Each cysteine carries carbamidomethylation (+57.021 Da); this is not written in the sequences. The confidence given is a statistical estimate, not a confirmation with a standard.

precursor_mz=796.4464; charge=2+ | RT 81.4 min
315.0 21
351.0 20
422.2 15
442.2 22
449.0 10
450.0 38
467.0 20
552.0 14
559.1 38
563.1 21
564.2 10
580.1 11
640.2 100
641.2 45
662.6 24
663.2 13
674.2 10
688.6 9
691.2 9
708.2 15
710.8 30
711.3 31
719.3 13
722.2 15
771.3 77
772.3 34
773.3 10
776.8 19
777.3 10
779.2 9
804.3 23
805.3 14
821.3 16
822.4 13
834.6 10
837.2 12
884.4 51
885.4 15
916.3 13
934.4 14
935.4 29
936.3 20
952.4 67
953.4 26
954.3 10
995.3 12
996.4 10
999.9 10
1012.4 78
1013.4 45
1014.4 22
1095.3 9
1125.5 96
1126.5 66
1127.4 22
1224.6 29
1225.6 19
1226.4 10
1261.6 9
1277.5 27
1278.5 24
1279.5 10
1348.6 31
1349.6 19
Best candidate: NGPVVIQLMPEVAPK
Assignment confidence: near certain
PTMs: none
Formula: C72H122N18O20S
Monoisotopic mass: 1590.8803 Da
Explained intensity: 72%
Neutral mass: 1590.878 Da
Residues the ladder does not order: N1-G2, P3-V4, P10-V12, P14-K15
Marked peaks:
y3	315.0
y6	640.2
y7	771.3
y8	884.4
y9	1012.4
y10	1125.5
y11	1224.6
y13^2	711.3
b5	467.0
b6	580.1
b7	708.2
b8	821.3
b9	952.4
b12	1277.5
b13	1348.6
b4-NH3	351.0
b5-NH3	450.0
b7-NH3	691.2
b8-NH3	804.3
b9-H2O	934.4
b9-NH3	935.4
b6-NH3 or y10^2	563.1
y6 iso1	641.2
y7 iso1	772.3
b8-NH3 iso1	805.3
y8 iso1	885.4
b9-NH3 iso1	936.3
b9 iso1	953.4
y9 iso1	1013.4
y10 iso1	1126.5
y11 iso1	1225.6
b12 iso1	1278.5
b13 iso1	1349.6

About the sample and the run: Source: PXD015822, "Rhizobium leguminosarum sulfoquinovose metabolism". Sample species: Rhizobium cf. leguminosarum. Sample conditions: material: whole cell lysate; treatment: sulfoquinovose. The enzyme used for digestion was trypsin. Data were collected with CID fragmentation on LTQ Orbitrap Elite. Fragment masses are of low resolution, good to about 0.5 m/z.